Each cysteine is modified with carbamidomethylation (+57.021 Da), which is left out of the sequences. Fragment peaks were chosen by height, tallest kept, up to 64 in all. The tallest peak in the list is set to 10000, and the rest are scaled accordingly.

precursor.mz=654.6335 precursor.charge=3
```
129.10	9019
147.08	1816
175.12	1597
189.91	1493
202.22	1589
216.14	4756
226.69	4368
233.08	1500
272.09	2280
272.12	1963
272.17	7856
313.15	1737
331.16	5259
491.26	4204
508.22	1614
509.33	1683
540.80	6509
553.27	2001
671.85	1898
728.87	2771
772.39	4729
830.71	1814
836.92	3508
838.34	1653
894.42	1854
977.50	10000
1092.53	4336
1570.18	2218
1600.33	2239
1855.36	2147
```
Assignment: SSDESNFDVPPRETEPR [secure, 99%]
Modifications: none
Monoisotopic mass: 1960.8763 Da
Share of listed intensity explained: 39%
Bonds covered: 9 of 16
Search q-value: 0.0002
From protein: DNA topoisomerase 2-alpha (TOP2A, P11388)
Organism: Homo sapiens
Precursor neutral mass: 1960.879 Da
Order taken from the database: F7-D8, P10-E15
Ion assignments: {"a2": 147.08, "y1": 175.12, "b3-H2O": 272.09, "y2": 272.17, "y8^2": 491.26, "y9^2": 540.80, "y11^2": 671.85, "y12^2": 728.87, "y13^2": 772.39, "y14^2": 836.92, "y15^2": 894.42}

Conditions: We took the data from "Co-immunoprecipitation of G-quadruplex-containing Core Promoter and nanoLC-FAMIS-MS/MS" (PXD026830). The biological source of the sample is Homo sapiens. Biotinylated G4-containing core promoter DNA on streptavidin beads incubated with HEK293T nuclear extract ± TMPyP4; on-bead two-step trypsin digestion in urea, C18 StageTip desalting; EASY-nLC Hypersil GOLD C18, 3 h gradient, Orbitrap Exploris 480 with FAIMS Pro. Proteins were proteolysed with trypsin. Spectra were acquired by HCD fragmentation; the instrument was Orbitrap Exploris 480.